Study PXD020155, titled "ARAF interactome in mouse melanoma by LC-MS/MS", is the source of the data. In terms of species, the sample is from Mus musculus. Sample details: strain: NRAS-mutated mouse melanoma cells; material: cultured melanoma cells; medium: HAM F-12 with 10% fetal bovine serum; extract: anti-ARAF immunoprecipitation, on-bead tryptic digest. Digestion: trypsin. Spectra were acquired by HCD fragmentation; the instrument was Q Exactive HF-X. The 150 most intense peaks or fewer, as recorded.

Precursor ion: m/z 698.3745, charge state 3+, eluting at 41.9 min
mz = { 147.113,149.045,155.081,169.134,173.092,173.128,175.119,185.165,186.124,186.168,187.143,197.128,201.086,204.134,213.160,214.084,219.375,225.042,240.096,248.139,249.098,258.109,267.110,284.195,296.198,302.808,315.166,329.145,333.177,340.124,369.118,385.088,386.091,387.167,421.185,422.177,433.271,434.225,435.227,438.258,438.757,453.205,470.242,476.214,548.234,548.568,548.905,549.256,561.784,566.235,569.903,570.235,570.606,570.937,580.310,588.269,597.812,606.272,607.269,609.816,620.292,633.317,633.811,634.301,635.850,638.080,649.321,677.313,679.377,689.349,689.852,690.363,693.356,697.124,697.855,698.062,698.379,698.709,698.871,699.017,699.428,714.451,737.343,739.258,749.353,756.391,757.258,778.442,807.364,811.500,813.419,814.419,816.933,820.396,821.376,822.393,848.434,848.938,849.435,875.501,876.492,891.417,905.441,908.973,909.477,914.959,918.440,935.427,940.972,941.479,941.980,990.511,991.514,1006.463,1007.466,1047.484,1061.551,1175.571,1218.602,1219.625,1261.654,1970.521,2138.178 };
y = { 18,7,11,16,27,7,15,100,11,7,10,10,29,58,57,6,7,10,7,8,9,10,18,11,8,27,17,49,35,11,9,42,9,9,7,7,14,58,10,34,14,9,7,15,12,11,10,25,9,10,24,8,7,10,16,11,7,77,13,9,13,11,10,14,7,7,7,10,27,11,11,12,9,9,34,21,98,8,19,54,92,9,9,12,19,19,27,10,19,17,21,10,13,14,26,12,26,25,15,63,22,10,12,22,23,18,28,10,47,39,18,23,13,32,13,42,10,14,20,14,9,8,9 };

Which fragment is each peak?
y1 (147.113), a2 (185.165), a2 M+1 (186.168), b2 (213.160), internal-AAD (258.109), b3 (284.195), internal-PVV (296.198), y4 (433.271), y8^2+ (438.258), y8^2+ M+1 (438.757), y5 (580.310), b12^2+ (609.816), b13-H2O^2+ (649.321), y6 (679.377), y7-CH4SO (714.451), y14^2+ (756.391), y7 (778.442), y8-CH4SO (811.500), b16-NH3^2+ (822.393), y16^2+ (848.434), y16^2+ M+1 (848.938), y16^2+ M+2 (849.435), y8 (875.501), y17^2+ (905.441), y18-CH4SO^2+ (908.973), y18-CH4SO^2+ M+1 (909.477), b18-NH3^2+ (914.959), y18^2+ (940.972), y18^2+ M+1 (941.479), y18^2+ M+2 (941.980), y9 (990.511), y9 M+1 (991.514), y10 (1061.551), b12 (1218.602), y12 (1261.654)

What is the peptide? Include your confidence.
LVANPSHLEAADPVVM(+15.99)GKTK (99%)

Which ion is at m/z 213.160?
The identity of the m/z 213.160 peak is b2: the first 2 residues (LV), charge 1+.

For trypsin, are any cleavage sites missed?
Total missed: 1 (after K18).

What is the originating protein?
2-oxoglutarate dehydrogenase complex component E1 (Ogdh, Q60597), residues 370 to 389.

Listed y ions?
y1, y4, y5, y6, y7, y8, y9, y10, y12, y14, y16, y17 and y18.